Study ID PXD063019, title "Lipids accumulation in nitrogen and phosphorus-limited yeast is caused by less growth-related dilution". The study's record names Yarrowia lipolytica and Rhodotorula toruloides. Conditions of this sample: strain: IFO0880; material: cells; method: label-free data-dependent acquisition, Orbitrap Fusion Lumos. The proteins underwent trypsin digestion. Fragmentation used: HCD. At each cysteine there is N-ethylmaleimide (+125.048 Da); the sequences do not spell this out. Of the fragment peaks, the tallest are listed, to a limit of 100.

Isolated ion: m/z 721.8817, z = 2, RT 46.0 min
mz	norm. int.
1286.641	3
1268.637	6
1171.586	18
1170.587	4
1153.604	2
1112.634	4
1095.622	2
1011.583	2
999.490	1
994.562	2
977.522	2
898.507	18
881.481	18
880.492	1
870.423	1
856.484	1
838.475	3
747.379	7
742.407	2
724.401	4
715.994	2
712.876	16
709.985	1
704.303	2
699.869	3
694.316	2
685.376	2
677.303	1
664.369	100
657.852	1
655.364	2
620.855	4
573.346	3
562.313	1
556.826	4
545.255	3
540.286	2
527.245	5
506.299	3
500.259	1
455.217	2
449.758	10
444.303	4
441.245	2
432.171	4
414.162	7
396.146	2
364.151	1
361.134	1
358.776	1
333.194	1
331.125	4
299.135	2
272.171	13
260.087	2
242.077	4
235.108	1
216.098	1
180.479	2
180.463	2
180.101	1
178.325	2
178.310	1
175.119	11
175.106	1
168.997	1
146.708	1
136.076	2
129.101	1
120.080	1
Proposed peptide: DSGATLPVEEIRR
Posterior probability: 99%
Could also be: none close
Modified residues: none | Chemical formula: C60H103N19O22 | Calculated mass: 1441.7525 Da | Mass error: -2.5 ppm | Intensity explained: 71% | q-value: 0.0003 | Observed mass: 1441.749 Da
Interpreted peaks:
175.119 y1
216.098 SGA internal
242.077 b3-H2O
260.087 b3
331.125 b4
414.162 b5-H2O
432.171 b5
441.245 y7-NH3++
444.303 y3
449.758 y7++
506.299 y8++
527.245 b6-H2O
545.255 b6
556.826 y9++
573.346 y4
620.855 y11++
655.364 y12-H2O++
664.369 y12++
712.876 precursor-H2O++
724.401 PVEEIR internal
870.423 b9
880.492 y7-H2O
881.481 y7-NH3
898.507 y7
994.562 y8-NH3
1011.583 y8
1095.622 y9-NH3
1112.634 y9
1268.637 b12